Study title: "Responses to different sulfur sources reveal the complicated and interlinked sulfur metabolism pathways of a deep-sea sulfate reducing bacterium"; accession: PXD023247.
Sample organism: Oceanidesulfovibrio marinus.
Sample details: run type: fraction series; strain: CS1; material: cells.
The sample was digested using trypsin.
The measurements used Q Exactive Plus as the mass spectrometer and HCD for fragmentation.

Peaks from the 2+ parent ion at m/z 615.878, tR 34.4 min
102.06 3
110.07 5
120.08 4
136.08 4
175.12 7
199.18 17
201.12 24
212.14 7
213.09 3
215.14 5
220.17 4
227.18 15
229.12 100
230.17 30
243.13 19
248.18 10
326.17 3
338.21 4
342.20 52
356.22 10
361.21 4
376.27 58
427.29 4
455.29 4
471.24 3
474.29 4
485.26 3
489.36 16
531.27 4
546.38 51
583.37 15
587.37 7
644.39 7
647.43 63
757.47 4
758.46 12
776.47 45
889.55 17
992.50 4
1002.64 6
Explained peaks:
y1 +K[TMT6plex]	376.27
y2 +I	489.36
y3 +G	546.38
y4 +T	647.43
y5 +E	776.47
y6 +L	889.55
y7 +L	1002.64
b2 +VE	229.12
b3 +L	342.20
b4 +L	455.29
y5-H2O	758.46
a2	201.12
a4	427.29
internal-LL-CO	199.18
internal-EL-CO	215.14
internal-LL	227.18
internal-EL	243.13
internal-ELL-H2O	338.21
internal-ELL	356.22
internal-ELLE	485.26
immonium E	102.06
whole tag	230.17
Peptide: VELLETGIK[TMT6plex] - 99%
Calculated mass: 1229.7434 Da; Explained intensity: 85%; Bonds covered: 7 of 8; From protein: ATP synthase subunit beta (atpD, A0A6P1ZNR4); Position in protein: 130-138; Protein's organism: Oceanidesulfovibrio marinus; Precursor neutral mass: 1229.741 Da; Residues the ladder does not order: V1-E2